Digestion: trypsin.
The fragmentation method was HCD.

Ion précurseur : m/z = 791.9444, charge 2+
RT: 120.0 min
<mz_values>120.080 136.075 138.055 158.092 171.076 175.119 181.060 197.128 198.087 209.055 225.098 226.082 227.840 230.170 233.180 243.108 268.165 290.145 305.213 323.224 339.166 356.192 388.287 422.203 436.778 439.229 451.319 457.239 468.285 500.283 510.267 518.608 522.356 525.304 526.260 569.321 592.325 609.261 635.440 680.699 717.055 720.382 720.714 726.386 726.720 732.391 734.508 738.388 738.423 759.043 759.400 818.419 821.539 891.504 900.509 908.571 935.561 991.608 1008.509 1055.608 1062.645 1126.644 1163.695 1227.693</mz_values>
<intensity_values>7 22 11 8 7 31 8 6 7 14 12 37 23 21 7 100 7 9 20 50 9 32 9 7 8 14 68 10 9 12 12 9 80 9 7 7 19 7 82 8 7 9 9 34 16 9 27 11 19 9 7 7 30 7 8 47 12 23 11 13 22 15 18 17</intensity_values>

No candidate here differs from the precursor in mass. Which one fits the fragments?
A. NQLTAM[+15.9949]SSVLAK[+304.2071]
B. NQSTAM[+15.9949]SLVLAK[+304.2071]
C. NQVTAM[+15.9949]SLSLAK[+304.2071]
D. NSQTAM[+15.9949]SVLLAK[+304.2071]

A (NQLTAM[+15.9949]SSVLAK[+304.2071]). Matched ions (b and y): 12 for A, 5 for B, 4 for C and 3 for D.

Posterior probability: 99%
Peak annotations: {"225.10": "b2-H2O", "226.08": "b2-NH3", "243.11": "b2", "305.21": "cleaved tag", "339.17": "b3-NH3", "356.19": "b3", "439.23": "b4-H2O", "451.32": "y1", "457.24": "b4", "510.27": "b5-H2O", "522.36": "y2", "635.44": "y3", "734.51": "y4", "821.54": "y5", "908.57": "y6", "991.61": "y7-CH4SO", "1055.61": "y7", "1062.65": "y8-CH4SO", "1126.64": "y8", "1163.70": "y9-CH4SO", "1227.69": "y9"}